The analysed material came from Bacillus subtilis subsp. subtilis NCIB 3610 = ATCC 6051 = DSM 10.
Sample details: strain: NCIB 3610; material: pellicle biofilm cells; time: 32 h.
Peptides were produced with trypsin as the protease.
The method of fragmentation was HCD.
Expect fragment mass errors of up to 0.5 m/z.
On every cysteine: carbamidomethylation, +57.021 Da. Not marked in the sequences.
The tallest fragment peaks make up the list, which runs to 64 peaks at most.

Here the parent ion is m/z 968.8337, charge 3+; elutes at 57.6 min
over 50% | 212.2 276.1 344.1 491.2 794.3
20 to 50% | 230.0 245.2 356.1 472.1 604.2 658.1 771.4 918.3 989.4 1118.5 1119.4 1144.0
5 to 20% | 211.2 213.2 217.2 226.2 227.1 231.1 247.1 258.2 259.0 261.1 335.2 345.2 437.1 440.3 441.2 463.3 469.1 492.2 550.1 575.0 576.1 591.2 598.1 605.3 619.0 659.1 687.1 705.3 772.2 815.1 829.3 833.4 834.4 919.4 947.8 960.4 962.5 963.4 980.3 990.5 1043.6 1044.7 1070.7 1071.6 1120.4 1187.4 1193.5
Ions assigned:
| m/z | ion |
|---|---|
| 276.1 | b2 |
| 794.3 | y13(2+) |
| 658.1 | y5 |
| 472.1 | y3 |
| 989.4 | y8 |
| 918.3 | y7 |
| 356.1 | b3-NH3 |
| 1118.5 | y9 |
| 771.4 | y6 |
| 1119.4 | y9 iso1 |
| 659.1 | y5 iso1 |
| 990.5 | y8 iso1 |
| 919.4 | y7 iso1 |
| 259.0 | b2-NH3 |
| 440.3 | b7(2+) |
| 1193.5 | y20(2+) |
| 258.2 | b2-H2O |
| 980.3 | b8 |
| 335.2 | y2 |
Possible sequences: {"M[+15.9949]KPFVFITKPIPEEIEAFIGEHCR": "99%"}
Theoretical neutral mass: 2903.4714 Da
Share of listed intensity explained: 35%
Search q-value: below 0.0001
Protein: Glyoxylate reductase / Glyoxylate reductase / Hydroxypyruvate reductase (B4122_1746, A0AAP1E3X5)
Protein positions: 1-24
Protein's organism: Bacillus subtilis
Order taken from the database: M1-K2, P3-F4, V5-I7, K9-I11, P12-I15, G20-E21, C23-R24